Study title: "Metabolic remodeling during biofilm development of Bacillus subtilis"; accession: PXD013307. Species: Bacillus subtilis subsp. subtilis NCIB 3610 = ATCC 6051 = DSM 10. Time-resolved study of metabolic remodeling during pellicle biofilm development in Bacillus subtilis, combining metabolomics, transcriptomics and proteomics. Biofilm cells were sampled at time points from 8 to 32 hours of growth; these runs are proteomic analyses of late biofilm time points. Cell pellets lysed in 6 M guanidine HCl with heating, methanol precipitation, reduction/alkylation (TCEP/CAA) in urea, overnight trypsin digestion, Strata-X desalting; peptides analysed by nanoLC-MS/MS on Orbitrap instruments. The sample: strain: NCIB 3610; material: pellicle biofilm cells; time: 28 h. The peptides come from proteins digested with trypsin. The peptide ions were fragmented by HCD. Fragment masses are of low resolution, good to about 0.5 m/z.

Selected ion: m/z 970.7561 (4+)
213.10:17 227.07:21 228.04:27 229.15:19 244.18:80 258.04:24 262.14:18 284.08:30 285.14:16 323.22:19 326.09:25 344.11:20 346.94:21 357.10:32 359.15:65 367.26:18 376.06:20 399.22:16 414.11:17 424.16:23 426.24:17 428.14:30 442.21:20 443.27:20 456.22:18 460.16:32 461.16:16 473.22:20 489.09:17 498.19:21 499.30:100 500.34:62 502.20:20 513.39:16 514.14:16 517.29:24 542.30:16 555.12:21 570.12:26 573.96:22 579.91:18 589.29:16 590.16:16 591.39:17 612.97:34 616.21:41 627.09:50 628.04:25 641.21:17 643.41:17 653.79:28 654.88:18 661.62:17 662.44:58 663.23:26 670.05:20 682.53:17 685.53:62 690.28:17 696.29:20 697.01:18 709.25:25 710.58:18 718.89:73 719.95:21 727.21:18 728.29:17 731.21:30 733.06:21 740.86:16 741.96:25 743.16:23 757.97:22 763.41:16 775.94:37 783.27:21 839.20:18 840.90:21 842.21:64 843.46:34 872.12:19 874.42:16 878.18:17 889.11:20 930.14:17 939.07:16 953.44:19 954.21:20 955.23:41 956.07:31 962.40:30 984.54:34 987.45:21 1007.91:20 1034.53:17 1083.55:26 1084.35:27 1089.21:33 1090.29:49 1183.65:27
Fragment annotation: 244.18: y2 +PK, 357.10: y3 +L, 428.14: y4 +A, 499.30: y5 +A, 1034.53: y9, 1089.21: y31³⁺, 456.22: b4, 616.21: b5 +C(+57.02), 513.39: b9²⁺, 627.09: b11²⁺ +NL, 662.44: b12²⁺ +A, 718.89: b13²⁺ +L, 840.90: b15²⁺ +LM
Best hit: GIVWC(+57.02)ASHNNLALLMSQAGPSVTIEPVSYWVAALPK, strong, 90%
Modified residues: carbamidomethylation on C5
Molecular formula: C177H275N45O49S2
Cleavages seen: 12 of 35
Source protein: Zinc chaperone YciC (yciC, P94400)
Position in protein: 291-326
Protein's organism: Bacillus subtilis
Measured neutral mass: 3878.995 Da
Residues whose order the peaks leave open: G1-W4, A6-N9, N10-L11, L14-M15, S16-V27, S28-V31, P35-K36